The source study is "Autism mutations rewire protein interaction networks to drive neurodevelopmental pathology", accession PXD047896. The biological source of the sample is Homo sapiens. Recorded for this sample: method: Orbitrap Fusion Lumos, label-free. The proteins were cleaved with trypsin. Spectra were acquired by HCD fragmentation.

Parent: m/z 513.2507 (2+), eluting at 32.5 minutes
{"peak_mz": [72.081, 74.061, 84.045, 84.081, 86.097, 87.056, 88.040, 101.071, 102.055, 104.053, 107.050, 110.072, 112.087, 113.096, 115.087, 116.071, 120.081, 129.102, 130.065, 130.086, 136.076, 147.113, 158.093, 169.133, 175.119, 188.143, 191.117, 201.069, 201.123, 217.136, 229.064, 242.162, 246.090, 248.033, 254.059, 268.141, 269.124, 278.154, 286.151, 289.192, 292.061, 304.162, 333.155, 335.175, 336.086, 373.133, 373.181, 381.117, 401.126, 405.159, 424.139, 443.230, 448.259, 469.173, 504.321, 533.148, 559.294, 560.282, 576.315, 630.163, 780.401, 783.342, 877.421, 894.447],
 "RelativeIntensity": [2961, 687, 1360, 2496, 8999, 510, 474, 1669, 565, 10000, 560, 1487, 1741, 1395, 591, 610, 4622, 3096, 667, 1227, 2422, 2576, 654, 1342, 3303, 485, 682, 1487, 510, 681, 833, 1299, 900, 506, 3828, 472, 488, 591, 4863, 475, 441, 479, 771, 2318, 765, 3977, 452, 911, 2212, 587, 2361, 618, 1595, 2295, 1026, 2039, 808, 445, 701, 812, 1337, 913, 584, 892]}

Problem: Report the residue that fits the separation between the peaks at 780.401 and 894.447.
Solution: The two peaks differ by 114.046; this matches asparagine (N), residue mass 114.043.

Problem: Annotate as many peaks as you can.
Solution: 147.113 [y1 +K]; 278.154 [y2 +M]; 335.175 [y3 +G]; 448.259 [y4 +I]; 576.315 [y5 +Q]; 780.401 [y7 +GF]; 894.447 [y8 +N]; 246.090 [b2 +MN]; 129.102 [y1-H2O]; 130.086 [y1-NH3]; 559.294 [y5-NH3]; 877.421 [y8-NH3]; 229.064 [b2-NH3]; 333.155 [internal-GFQ]; 84.045 [imm Q-NH3]; 84.081 [imm K-NH3]; 86.097 [imm L/I]; 87.056 [imm N]; 101.071 [imm Q]; 104.053 [imm M]; 120.081 [imm F]

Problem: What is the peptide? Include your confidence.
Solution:
#1 MNGFQIGMK	near certain

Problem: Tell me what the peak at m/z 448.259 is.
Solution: For m/z 448.259, the assignment is y4: the last 4 residues (IGMK), charge 1+.